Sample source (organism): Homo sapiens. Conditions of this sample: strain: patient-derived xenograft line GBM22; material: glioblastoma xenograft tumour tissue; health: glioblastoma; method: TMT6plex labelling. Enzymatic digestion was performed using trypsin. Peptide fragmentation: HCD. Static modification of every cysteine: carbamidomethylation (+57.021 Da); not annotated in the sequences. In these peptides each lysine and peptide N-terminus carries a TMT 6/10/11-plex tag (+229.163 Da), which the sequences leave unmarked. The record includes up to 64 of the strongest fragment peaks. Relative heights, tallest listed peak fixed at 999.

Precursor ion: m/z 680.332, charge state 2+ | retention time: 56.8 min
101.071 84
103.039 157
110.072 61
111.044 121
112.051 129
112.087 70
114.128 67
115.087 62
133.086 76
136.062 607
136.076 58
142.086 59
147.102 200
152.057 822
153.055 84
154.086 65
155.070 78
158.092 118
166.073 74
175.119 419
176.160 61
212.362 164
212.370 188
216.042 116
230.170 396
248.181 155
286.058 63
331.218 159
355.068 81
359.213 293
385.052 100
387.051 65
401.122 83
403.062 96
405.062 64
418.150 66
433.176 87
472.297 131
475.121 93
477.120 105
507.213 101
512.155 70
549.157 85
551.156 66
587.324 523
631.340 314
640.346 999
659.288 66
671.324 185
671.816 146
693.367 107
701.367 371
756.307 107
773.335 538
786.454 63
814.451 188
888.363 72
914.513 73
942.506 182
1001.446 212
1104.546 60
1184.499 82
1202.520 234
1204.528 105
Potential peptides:
* ELDNLQY[+79.9663]R, 0.99
Mods: phosphorylation on Y7
Theoretical neutral mass: 1358.6434 Da
Explained intensity: 46%
Bonds covered: 7 of 7
What each peak is: y1 at 175.119, y2 at 418.150, y4 at 659.288, y5 at 773.335, y6 at 888.363, y7 at 1001.446, b1 at 359.213, b2 at 472.297, b3 at 587.324, b4 at 701.367, b5 at 814.451, b6 at 942.506, y1-NH3 at 158.092, y2-NH3 at 401.122, y5-NH3 at 756.307, a1 at 331.218, a5 at 786.454, a6 at 914.513, precursor-H3PO4(2+) at 631.340, precursor-H2O(2+) at 671.324, precursor-NH3(2+) at 671.816, immonium Q at 101.071, immonium R-NH3 at 112.087, immonium Y at 136.076, immonium Y(ph) at 216.042, intact tag at 230.170